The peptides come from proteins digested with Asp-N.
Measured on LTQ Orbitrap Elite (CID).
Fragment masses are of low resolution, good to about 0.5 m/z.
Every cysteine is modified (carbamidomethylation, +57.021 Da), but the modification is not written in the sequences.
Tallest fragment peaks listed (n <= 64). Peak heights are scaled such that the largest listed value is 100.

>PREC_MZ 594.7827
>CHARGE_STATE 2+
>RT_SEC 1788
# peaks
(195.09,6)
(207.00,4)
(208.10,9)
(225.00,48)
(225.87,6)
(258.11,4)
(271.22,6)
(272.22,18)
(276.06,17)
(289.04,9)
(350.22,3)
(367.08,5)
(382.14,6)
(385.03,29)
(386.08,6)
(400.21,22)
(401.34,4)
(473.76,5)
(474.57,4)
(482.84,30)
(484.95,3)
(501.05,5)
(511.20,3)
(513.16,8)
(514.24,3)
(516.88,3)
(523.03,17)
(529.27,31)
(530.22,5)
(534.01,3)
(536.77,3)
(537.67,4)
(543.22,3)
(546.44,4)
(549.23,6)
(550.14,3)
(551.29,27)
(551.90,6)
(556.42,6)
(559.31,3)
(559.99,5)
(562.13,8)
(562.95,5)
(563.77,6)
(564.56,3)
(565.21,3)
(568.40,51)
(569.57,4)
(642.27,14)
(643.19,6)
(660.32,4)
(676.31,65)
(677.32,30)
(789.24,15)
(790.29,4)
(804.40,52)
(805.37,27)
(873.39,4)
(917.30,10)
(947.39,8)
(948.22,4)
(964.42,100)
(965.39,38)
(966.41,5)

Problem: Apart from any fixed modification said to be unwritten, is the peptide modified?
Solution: No, none to report.

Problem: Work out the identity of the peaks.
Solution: y2 +PR 272.22, y3 +Q 400.21, y4 +E 529.27, y5 +F 676.31, y6 +K 804.40, y7 +C 964.42, y7^2+ 482.84, y8^2+ +H 551.29, b2 +SH 225.00, b3 +C 385.03, b4 +K 513.16, b5 +F 660.32, b6 +E 789.24, b7 +Q 917.30, y3-18 382.14, y4-18 511.20, y7-17 947.39, b2-18 207.00, b3-18 367.08, b5-18 642.27, b3 M+1 386.08, y3 M+1 401.34, b4 M+1 514.24, y4 M+1 530.22, y5 M+1 677.32, b6 M+1 790.29, y6 M+1 805.37, y7-17 M+1 948.22, y7 M+1 965.39

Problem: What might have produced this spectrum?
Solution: SHCKFEQPR
Match confidence: near certain
Next best: n/a

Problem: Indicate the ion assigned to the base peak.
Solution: For m/z 964.42, the assignment is y7: the last 7 residues (CKFEQPR), charge 1+.

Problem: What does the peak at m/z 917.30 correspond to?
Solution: That peak, m/z 917.30, is b7: the first 7 residues (SHCKFEQ), charge 1+.

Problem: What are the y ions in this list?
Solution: y2, y3, y4, y5, y6, y7 and y8.